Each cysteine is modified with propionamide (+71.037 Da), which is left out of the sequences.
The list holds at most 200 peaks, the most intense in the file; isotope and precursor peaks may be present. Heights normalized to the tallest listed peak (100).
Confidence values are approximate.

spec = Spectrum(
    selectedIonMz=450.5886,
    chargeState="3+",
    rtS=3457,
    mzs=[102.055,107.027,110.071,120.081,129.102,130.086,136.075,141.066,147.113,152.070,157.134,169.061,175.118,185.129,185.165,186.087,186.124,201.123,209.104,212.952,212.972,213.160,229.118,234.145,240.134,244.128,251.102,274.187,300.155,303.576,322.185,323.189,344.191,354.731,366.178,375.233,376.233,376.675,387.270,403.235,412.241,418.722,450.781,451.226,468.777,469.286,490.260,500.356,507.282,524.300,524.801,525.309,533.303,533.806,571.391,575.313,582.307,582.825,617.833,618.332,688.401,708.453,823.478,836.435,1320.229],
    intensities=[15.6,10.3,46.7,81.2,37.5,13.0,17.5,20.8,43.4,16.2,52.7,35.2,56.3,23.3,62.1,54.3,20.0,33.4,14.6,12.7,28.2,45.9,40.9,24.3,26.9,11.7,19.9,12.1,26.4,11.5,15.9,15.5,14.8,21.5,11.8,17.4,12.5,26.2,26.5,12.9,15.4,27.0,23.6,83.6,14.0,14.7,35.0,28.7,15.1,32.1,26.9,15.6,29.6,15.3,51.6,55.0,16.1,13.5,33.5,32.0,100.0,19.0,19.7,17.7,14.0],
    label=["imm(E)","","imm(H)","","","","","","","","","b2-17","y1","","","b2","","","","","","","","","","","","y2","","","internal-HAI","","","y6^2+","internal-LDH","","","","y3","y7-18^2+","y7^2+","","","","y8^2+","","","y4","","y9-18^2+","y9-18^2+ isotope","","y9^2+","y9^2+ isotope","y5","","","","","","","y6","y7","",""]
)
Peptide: ANVELDHAILVR
Est. probability: 99%
Mods: none; Molecular formula: C59H100N18O18; Bonds covered: 10 of 11; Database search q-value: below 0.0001; Observed mass: 1348.744 Da

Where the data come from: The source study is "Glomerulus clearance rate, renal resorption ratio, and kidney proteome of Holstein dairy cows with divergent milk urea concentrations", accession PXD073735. Source organism: Bos taurus. Experimental condition: strain: German Holstein; material: kidney cortex and medulla; medium: total mixed ration, 15% crude protein. Protein digestion was performed with trypsin. Spectrometer: Q Exactive HF.